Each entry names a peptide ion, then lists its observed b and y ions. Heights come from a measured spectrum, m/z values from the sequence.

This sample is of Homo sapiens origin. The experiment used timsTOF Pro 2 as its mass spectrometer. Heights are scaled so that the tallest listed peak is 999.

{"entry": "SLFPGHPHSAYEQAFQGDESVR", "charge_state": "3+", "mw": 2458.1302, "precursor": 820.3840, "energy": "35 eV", "mz_array": [927.932,361.219,662.309,633.292,726.339,835.392,1522.707,1008.474,1056.480,899.421,490.262,516.257,790.369,985.445,639.325,1031.506,1130.014,761.857,937.437,662.310,1323.612], "intensity_array": [999,995,893,806,759,727,718,617,580,576,543,525,525,520,493,465,437,424,341,290,46], "assignment": ["b(17)^2","y(3)","b(12)^2","y(11)^2","b(13)^2","b(15)^2","b(14)","y(9)","y(19)^2","b(16)^2","y(4)","b(10)^2","y(7)","b(18)^2","b(6)","b(10)","y(20)^2","b(14)^2","y(8)","y(6)","b(12)"]}

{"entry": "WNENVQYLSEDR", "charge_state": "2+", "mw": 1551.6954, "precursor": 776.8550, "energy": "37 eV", "mz_array": [643.283,782.368,910.427,506.221,619.305,430.172,544.215,419.188,1123.538,301.130,1366.623,1009.495,771.342,934.405,1263.564,1252.580], "intensity_array": [999,660,559,500,485,458,395,392,366,360,318,315,226,220,193,107], "assignment": ["b(5)","y(6)","y(7)","y(4)","y(5)","b(3)","b(4)","y(3)","y(9)","b(2)","y(11)","y(8)","b(6)","b(7)","b(10)","y(10)"]}

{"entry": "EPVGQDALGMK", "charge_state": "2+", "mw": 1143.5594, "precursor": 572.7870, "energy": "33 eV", "mz_array": [819.403,448.259,335.175,326.171,762.381,634.323,519.296,1015.524,511.251,918.471], "intensity_array": [999,623,516,486,481,416,368,277,244,210], "assignment": ["y(8)","y(4)","y(3)","b(3)","y(7)","y(6)","y(5)","y(10)","b(5)","y(9)"]}

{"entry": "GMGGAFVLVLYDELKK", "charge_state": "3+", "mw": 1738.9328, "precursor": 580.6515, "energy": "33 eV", "mz_array": [683.903,733.370,632.361,275.208,521.218,795.425,1007.577,797.421,1120.661], "intensity_array": [999,442,426,413,410,377,285,256,220], "assignment": ["y(11)^2","b(8)","y(5)","y(2)","b(6)","y(6)","y(8)","b(15)^2","y(9)"]}

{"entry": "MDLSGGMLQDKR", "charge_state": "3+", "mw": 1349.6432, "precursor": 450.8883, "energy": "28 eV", "mz_array": [303.214,452.737,610.309,496.253,552.795,561.234,247.075,424.226,847.445,790.424,659.383,418.241,991.499,546.299,904.467], "intensity_array": [999,808,576,562,540,475,404,404,398,391,349,340,291,281,230], "assignment": ["y(2)","y(8)^2","y(11)^2","y(9)^2","y(10)^2","b(6)","b(2)","y(7)^2","y(7)","y(6)","y(5)","y(3)","y(9)","y(4)","y(8)"]}

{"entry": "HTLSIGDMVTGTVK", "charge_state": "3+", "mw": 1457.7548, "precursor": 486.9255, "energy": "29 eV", "mz_array": [505.298,610.831,724.362,439.230,246.181,404.250,604.366,454.231,954.471,735.407,855.403,352.198,528.263,850.434,609.336,907.455,552.314], "intensity_array": [999,830,826,779,693,627,566,451,451,426,415,390,390,382,332,314,292], "assignment": ["y(5)","y(12)^2","b(7)","b(4)","y(2)","y(4)","y(6)","y(9)^2","b(9)","y(7)","b(8)","b(3)","b(10)^2","y(8)","b(6)","y(9)","b(5)"]}

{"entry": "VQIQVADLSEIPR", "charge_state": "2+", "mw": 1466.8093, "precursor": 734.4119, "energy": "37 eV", "mz_array": [341.218,829.441,228.134,469.277,568.345,601.330,999.547,900.479,714.414,867.493,1240.690,1127.605], "intensity_array": [999,613,605,598,408,397,379,317,303,299,288,91], "assignment": ["b(3)","y(7)","b(2)","b(4)","b(5)","y(5)","y(9)","y(8)","y(6)","b(8)","y(11)","y(10)"]}

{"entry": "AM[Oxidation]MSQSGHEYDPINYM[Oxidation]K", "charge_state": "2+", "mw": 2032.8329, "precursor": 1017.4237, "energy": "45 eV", "mz_array": [571.254,896.418,781.391,975.366,1188.524], "intensity_array": [999,955,784,696,89], "assignment": ["y(4)","y(7)","y(6)","b(9)","y(9)"]}

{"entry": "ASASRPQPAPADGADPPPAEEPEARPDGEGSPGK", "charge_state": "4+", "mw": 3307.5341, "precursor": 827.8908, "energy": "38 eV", "mz_array": [517.773,398.209,910.427,698.358,639.315,433.728,958.953,696.829,866.448,575.286,1016.466,603.797,861.900,301.187,745.355,713.334,1138.009,473.247,813.374,843.384,1034.538,1392.650,795.411,1277.623,1296.618,631.305,1425.661], "intensity_array": [999,627,618,584,544,541,538,483,473,458,446,421,418,403,369,366,341,329,326,298,295,264,255,227,191,172,141], "assignment": ["b(11)^2","b(8)^2","y(18)^2","b(7)","b(14)^2","b(9)^2","y(19)^2","b(15)^2","b(9)","b(12)^2","y(20)^2","b(13)^2","y(17)^2","y(3)","b(16)^2","y(14)^2","y(23)^2","b(5)","y(16)^2","y(9)","b(11)","b(15)","b(8)","b(14)","y(13)","y(7)","y(14)"]}

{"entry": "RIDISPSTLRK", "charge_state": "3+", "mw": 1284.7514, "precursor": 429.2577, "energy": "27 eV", "mz_array": [385.219,701.430,385.214,435.738,585.336,517.346,498.303,270.192,604.378,1016.573,303.214,769.420,416.298], "intensity_array": [999,724,705,699,664,641,485,479,377,348,338,332,249], "assignment": ["b(3)","y(6)","b(7)^2","b(8)^2","b(5)","y(4)","b(4)","b(2)","y(5)","y(9)","y(2)","b(7)","y(3)"]}

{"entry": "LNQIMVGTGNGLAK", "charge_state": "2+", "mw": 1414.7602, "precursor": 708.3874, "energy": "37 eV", "mz_array": [717.389,947.498,356.193,469.277,218.150,857.455,388.255,816.457,502.298,699.386,1188.641,228.134,1028.519,559.320,600.317,660.367,1060.582,756.407], "intensity_array": [999,741,370,323,293,265,238,189,168,168,168,157,149,122,112,77,61,22], "assignment": ["y(8)","y(10)","b(3)","b(4)","y(2)","b(8)","y(4)","y(9)","y(5)","b(6)","y(12)","b(2)","b(10)","y(6)","b(5)","y(7)","y(11)","b(7)"]}

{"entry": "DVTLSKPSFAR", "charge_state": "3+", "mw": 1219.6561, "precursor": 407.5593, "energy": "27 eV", "mz_array": [577.309,396.722,480.257,353.206,453.264,289.158,553.322,792.436,503.788,644.361,705.404,371.211], "intensity_array": [999,658,607,545,489,482,451,391,357,313,241,125], "assignment": ["y(5)","y(7)^2","y(4)","y(6)^2","y(8)^2","y(5)^2","y(10)^2","y(7)","y(9)^2","b(6)","y(6)","b(7)^2"]}